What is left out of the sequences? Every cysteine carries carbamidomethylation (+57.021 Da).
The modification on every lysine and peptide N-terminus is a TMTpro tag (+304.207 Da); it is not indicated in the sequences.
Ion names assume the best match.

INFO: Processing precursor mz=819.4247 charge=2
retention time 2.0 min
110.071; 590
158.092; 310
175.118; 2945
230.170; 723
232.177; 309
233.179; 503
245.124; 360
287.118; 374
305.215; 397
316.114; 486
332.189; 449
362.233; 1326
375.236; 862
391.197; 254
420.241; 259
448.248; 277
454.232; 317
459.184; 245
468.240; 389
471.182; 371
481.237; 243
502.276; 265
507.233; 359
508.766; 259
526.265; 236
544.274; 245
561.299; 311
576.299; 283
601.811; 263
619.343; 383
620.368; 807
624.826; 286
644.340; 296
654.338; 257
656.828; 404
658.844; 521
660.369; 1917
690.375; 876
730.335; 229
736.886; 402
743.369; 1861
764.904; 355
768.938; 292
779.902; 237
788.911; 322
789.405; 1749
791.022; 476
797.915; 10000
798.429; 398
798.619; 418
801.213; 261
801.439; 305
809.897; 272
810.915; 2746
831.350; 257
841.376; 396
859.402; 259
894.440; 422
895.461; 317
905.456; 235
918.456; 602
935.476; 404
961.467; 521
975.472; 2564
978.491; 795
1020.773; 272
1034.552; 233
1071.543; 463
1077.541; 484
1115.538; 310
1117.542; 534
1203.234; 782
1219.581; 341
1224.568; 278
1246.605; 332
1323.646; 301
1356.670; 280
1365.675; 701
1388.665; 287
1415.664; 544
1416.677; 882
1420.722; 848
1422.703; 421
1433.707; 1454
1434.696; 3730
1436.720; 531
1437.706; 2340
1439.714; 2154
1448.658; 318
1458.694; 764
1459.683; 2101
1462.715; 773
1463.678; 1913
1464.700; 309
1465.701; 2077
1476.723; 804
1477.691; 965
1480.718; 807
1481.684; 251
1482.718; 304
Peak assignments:
y(1)-NH3: 158.092
y(1): 175.118
y(2)-NH3: 245.124
cleaved tag: 305.215
internal-GEE: 316.114
b(1): 362.233
y(3): 375.236
b(7)-NH3²⁺: 481.237
y(5)-NH3: 544.274
y(5): 561.299
y(6): 660.369
y(7): 789.405
prec-NH3²⁺: 810.915
y(8): 918.456
b(7)-NH3: 961.467
y(9): 975.472
b(7): 978.491
b(8): 1077.541
y(10)-NH3: 1115.538
b(9)-NH3: 1117.542
y(11): 1219.581
b(10)-NH3: 1246.605
Likeliest peptide: GGSR[Deamidated]GEEVGELSR
Conf.: moderate
Other contenders: nothing close

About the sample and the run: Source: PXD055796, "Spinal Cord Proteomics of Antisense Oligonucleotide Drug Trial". Biological source: Homo sapiens. Sample conditions: run type: fraction series; material: spinal cord tissue; extract: high-pH reversed-phase peptide fraction; fraction: 23. Digestion was done with trypsin. MS/MS on Orbitrap Astral, fragmentation by HCD.